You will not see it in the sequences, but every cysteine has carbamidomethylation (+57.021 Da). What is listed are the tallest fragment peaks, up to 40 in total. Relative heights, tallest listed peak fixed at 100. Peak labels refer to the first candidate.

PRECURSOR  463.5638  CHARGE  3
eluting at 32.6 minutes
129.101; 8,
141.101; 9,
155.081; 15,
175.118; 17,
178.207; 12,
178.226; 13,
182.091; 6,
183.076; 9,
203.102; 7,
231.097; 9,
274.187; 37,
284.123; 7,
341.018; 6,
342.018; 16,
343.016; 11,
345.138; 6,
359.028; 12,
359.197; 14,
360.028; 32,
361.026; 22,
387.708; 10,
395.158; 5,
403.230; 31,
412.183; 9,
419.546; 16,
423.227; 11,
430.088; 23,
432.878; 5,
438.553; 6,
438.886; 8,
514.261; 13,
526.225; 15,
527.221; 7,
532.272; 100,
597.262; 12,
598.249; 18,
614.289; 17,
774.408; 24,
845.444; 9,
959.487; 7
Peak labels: 175.12 (y1), 274.19 (y2), 403.23 (y3), 532.27 (y4), 774.41 (y5), 387.71 (y5++), 845.44 (y6), 423.23 (y6++), 959.49 (y7), 514.26 (y4-H2O), 182.09 (b2-H2O), 183.08 (b2-NH3), 284.12 (b3-NH3), 412.18 (b4-H2O), 526.23 (b5-H2O), 597.26 (b6-H2O), 598.25 (b6-NH3), 203.10 (TE-CO internal), 231.10 (TE internal), 345.14 (TEN internal)
Match: QATENAK[GG]EEVR [almost certain]
Calculated mass: 1387.6692 Da
Explained intensity: 58%
Bond coverage: 7 of 10
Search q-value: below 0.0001
Organism: Homo sapiens
Order taken from the database: Q1-E4

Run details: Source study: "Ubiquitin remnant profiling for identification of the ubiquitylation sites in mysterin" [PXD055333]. Sample source (organism): Homo sapiens. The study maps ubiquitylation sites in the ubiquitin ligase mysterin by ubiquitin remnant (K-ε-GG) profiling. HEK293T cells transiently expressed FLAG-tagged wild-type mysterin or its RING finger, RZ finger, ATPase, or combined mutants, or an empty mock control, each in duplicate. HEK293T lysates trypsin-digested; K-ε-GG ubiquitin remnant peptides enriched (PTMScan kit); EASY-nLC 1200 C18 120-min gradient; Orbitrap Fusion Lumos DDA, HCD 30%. Conditions of this sample: strain: HEK293T; material: cells; genotype: mysterin ATPase mutant (K2426A/K2775A) overexpression; extract: K-ε-GG ubiquitin remnant peptide enrichment. The proteins were cleaved with trypsin. Note that the data were acquired on Orbitrap Fusion Lumos with HCD fragmentation.